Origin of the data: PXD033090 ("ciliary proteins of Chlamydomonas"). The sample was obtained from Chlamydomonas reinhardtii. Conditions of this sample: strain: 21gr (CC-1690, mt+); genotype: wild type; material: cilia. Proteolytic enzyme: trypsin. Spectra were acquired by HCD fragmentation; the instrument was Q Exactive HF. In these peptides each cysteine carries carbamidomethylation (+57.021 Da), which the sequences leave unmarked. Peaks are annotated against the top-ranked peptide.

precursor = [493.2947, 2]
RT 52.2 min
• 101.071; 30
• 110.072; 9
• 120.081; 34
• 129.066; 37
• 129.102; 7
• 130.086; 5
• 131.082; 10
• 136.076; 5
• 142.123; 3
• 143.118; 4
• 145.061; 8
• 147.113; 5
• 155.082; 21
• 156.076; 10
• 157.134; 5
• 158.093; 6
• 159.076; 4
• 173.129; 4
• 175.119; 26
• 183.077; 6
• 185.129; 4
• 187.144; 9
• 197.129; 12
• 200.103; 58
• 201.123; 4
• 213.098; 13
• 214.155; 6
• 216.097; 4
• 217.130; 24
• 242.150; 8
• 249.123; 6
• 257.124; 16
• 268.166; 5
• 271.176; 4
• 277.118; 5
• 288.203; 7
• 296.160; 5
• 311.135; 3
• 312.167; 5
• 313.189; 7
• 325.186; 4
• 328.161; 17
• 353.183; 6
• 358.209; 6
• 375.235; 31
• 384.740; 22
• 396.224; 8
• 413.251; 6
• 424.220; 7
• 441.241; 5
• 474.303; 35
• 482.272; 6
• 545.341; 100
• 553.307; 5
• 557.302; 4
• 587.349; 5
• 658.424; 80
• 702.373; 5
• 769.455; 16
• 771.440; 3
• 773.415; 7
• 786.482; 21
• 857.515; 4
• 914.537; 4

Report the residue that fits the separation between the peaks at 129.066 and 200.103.
That is a gap of 71.037, so it matches alanine (A) (residue mass 71.037).

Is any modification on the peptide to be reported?
None to report.

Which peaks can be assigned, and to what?
545.341 → y_5
658.424 → y_6
200.103 → b_3
129.066 → b_2
474.303 → y_4
375.235 → y_3
101.071 → a_2
175.119 → y_1
384.740 → y_7-H2O++
786.482 → y_7
328.161 → b_4
257.124 → GAQ internal
769.455 → y_7-NH3
242.150 → QL internal
288.203 → y_2
313.189 → AQL internal
424.220 → b_5-NH3
413.251 → a_5
214.155 → QL-CO internal
358.209 → y_3-NH3
158.093 → y_1-NH3
441.241 → b_5
157.134 → LA-CO internal
914.537 → y_9
185.129 → LA internal
173.129 → SL-CO internal
271.176 → y_2-NH3
201.123 → SL internal
857.515 → y_8
311.135 → b_4-NH3

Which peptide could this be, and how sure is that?
AGAQLAVSLR
Match confidence: near certain

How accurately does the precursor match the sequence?
Calculation gives m/z 493.2931, hence an error of +3.3 ppm.

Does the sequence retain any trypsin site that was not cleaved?
The peptide contains none.

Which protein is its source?
Cilia- and flagella-associated protein 70 (CFAP70, A8ITV9), residues 374 to 383; it is shared, with other genes numbering 1.